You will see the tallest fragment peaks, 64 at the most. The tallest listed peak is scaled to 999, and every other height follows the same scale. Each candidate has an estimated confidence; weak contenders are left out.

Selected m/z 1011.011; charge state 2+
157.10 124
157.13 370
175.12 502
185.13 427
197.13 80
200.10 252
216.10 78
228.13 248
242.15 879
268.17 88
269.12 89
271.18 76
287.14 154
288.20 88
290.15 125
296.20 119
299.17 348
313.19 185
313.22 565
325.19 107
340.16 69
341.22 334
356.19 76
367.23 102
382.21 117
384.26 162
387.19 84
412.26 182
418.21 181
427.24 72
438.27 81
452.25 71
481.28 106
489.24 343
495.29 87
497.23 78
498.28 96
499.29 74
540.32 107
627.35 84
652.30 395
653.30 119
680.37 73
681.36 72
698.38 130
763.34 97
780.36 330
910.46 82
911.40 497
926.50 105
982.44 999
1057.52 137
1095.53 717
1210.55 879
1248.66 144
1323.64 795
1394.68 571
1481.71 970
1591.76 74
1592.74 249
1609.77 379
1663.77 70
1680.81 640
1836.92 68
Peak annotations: 175.12 is y1 +R; 290.15 is y2 +D; 418.21 is y3 +Q; 489.24 is y4 +A; 652.30 is y5 +Y; 780.36 is y6 +Q; 911.40 is y7 +M; 982.44 is y8 +A; 1095.53 is y9 +I; 1210.55 is y10 +D; 1323.64 is y11 +L; 1394.68 is y12 +A; 1481.71 is y13 +S; 1609.77 is y14 +Q; 1680.81 is y15 +A; 185.13 is b2 +AI; 242.15 is b3 +G; 341.22 is b4 +V; 412.26 is b5 +A; 540.32 is b6 +Q; 627.35 is b7 +S; 698.38 is b8 +A; 926.50 is b10 +LD; 763.34 is y6-NH3; 1591.76 is y14-H2O; 1592.74 is y14-NH3; 1663.77 is y15-NH3; 680.37 is b8-H2O; 681.36 is b8-NH3; 157.13 is a2; 313.22 is a4; 384.26 is a5; 157.10 is internal-GV; 200.10 is internal-AQ; 216.10 is internal-QS; 228.13 is internal-GVA; 269.12 is internal-AQS-H2O; 287.14 is internal-AQS; 299.17 is internal-VAQ; 356.19 is internal-GVAQ; 387.19 is internal-SALD
Plausible peptides:
  AIGVAQSALDIAMQYAQDR (prob. 99%)
Formula: C86H141N25O29S; Calculated monoisotopic mass: 2020.0048 Da; Share of listed intensity explained: 86%; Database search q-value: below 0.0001; Protein's organism: Ruegeria pomeroyi; Precursor neutral mass: 2020.007 Da; Residues whose order the peaks leave open: A1-I2

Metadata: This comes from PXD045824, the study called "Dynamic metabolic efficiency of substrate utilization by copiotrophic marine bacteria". The study's record names Alteromonas macleodii and Ruegeria pomeroyi DSS-3. Sample conditions: strain: DSS-3; material: cells; medium: acetate. Protease for the digest: trypsin. Acquired on Orbitrap Fusion.